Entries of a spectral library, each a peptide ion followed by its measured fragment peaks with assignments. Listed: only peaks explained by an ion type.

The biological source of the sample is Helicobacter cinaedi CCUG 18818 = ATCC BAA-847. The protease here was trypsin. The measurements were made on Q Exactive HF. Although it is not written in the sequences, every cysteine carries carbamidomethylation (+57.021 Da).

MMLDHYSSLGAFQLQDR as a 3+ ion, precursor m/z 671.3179
104.053	16	imm(M)
110.072	13	imm(H)
120.081	100	imm(F)
136.076	22	imm(Y)
173.128	12	internal SL-CO
175.119	45	y1
201.123	18	internal SL
229.118	23	internal LD
276.134	20	internal FQ
290.145	12	y2
401.174	12	y3-NH3
418.204	37	y3
531.288	76	y4
628.254	13	b5
642.323	30	y5-NH3
659.347	58	y5
791.320	17	b6
806.415	58	y6
877.458	16	y7
934.475	47	y8
947.375	20	b8-H2O
1135.490	19	b10
1206.526	18	b11
Certainty: confident, 99%

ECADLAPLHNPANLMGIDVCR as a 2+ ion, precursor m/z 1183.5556
110.071	15	imm(H)
175.119	8	y1
252.110	15	internal HN
272.070	9	b2-H2O
290.084	8	b2
347.102	8	internal CAD
348.203	7	internal PLH
434.216	27	y3
458.135	22	b4-H2O
462.247	16	internal PLHN
549.245	12	y4
660.260	10	b6
719.352	18	y6
748.855	13	y13++
850.397	13	y7
853.926	32	y15++
889.442	10	y16++
963.484	9	y8
1007.455	13	b9
1077.529	10	y9
1121.502	16	b10
1148.551	8	y10
1174.560	17	parent-H2O++
1245.607	100	y11
1359.647	49	y12
1496.717	19	y13
1706.842	50	y15
Certainty: confident, 99%

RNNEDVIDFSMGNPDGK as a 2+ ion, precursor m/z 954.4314
129.102	18	y1-H2O
147.113	8	y1
186.123	9	y2-H2O
204.134	58	y2
213.087	8	internal PD
270.109	10	internal PDG
319.159	11	y3
398.203	30	y4-H2O
416.213	100	y4
468.208	8	y9-NH3++
513.229	9	y5-NH3
530.257	13	y5
587.280	21	y6
629.264	52	b5
718.314	12	y7
728.330	22	b6
805.349	10	y8
813.421	11	a7
841.411	34	b7
939.405	11	b8-NH3
945.926	19	parent-NH3++
952.416	21	y9
956.442	81	b8
1067.447	10	y10
1103.504	14	b9
1190.548	17	b10
1279.592	8	y12
1293.586	11	a11
1321.573	18	b11
1378.613	19	b12
1475.620	12	b13-NH3
1492.647	58	b13
1704.695	19	b15
Certainty: confident, 99%

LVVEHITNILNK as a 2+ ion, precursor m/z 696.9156
110.072	72	imm(H)
129.102	96	y1-H2O
130.087	30	y1-NH3
147.113	46	y1
171.149	29	internal VV-CO
185.165	100	a2
199.144	46	internal VV
213.160	85	b2
244.129	27	y2-NH3
261.156	72	y2
366.176	20	internal VEH
374.238	23	y3
476.784	30	y8++
578.330	32	b5
590.836	24	y10++
702.414	49	y6
815.503	37	y7
906.504	48	b8
952.557	44	y8
1019.589	44	b9
1081.609	23	y9
1180.672	28	y10
Certainty: confident, 99%

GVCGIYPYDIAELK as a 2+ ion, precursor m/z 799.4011
129.102	42	a2
133.043	53	imm(C(cam))
136.076	18	imm(Y)
147.113	12	y1
157.097	16	b2
218.059	51	internal CG
233.128	12	internal YP-CO
260.197	17	y2
261.124	10	internal YP
317.127	20	b3
331.143	67	internal CGI
371.228	9	y3-H2O
374.149	23	b4
376.150	47	internal PYD
460.281	25	y4
489.234	19	internal PYDI
539.213	12	internal YPYD
560.271	12	internal PYDIA
573.361	20	y5
688.386	12	y6
689.310	31	internal PYDIAE
948.503	100	y8
1111.566	83	y9
1281.670	18	y11
Certainty: confident, 99%